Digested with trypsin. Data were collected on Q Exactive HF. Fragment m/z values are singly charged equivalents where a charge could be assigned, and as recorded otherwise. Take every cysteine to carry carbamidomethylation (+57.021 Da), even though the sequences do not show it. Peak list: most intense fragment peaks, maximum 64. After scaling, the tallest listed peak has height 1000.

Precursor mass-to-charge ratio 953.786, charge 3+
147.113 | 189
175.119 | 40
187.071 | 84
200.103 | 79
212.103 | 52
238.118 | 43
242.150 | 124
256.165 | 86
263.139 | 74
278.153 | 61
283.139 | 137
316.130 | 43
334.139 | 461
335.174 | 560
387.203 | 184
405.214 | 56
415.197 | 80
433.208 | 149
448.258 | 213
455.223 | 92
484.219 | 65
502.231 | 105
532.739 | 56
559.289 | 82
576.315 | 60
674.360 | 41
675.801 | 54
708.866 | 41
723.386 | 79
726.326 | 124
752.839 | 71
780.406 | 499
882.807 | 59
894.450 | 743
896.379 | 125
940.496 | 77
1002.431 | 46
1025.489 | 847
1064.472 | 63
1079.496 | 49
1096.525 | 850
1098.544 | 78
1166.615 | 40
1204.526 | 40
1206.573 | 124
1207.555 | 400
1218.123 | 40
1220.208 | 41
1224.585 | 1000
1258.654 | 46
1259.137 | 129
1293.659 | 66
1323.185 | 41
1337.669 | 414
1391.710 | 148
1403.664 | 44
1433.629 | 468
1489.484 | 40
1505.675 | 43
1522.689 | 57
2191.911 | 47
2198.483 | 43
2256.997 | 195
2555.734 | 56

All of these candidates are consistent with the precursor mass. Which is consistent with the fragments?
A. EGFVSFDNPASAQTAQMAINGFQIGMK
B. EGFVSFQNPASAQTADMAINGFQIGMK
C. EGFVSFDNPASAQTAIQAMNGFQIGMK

The answer is EGFVSFDNPASAQTAIQAMNGFQIGMK, option C. b and y ions with a match: 15 for A, 11 for B and 18 for C.

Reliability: almost certain, 99%
Ion assignments: y1 147.113; b2 187.071; AQ internal 200.103; NP internal 212.103; IQ internal 242.150; y2 278.153; NPA internal 283.139; b3-H2O 316.130; b3 334.139; y3 335.174; a4 405.214; b4-H2O 415.197; b4 433.208; y4 448.258; PASAQ internal 455.223; b5-H2O 502.231; y5-NH3 559.289; y5 576.315; y6 723.386; y7 780.406; y8 894.450; b8 896.379; y9 1025.489; b10 1064.472; y10-NH3 1079.496; y10 1096.525; b12-H2O 1204.526; y11-NH3 1207.555; y11 1224.585; y12 1337.669; b14-H2O 1433.629; b15 1522.689